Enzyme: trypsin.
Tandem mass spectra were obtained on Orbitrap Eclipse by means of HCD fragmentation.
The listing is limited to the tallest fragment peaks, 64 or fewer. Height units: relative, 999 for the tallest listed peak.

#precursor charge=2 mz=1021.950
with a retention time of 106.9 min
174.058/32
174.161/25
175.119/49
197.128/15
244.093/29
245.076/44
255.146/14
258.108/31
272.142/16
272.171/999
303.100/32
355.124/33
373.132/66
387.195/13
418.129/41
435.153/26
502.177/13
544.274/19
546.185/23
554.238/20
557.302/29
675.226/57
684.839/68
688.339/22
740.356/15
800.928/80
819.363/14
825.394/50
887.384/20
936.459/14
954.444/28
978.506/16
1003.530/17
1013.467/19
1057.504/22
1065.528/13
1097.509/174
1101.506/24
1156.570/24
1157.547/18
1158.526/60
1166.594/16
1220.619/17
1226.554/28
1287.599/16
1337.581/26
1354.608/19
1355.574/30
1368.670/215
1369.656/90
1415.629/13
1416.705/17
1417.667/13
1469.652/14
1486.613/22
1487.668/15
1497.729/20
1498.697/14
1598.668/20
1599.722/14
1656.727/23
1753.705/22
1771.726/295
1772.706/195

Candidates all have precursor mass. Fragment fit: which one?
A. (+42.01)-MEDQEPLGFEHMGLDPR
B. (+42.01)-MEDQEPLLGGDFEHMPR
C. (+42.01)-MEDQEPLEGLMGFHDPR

(+42.01)-MEDQEPLGFEHMGLDPR, candidate A. Totals of matched b and y ions: 19 for A, 12 for B and 14 for C.

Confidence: 0.99
Fragment matches: y1 = 175.119, y2 = 272.171, y3 = 387.195, y5 = 557.302, y6 = 688.339, y7 = 825.394, y8 = 954.444, y9 = 1101.506, y10 = 1158.526, y12 = 1368.670, y12++ = 684.839, y13 = 1497.729, b1 = 174.058, b2 = 303.100, b3 = 418.129, b4 = 546.185, b5 = 675.226, b12 = 1486.613, b15 = 1771.726, y2-NH3 = 255.146, y13-H2O++ = 740.356, b15-H2O = 1753.705, internal-DQ = 244.093, internal-ED = 245.076, internal-QE = 258.108, internal-EDQ-H2O = 355.124, internal-EDQ = 373.132, internal-EDQE = 502.177, internal-PLGFE = 544.274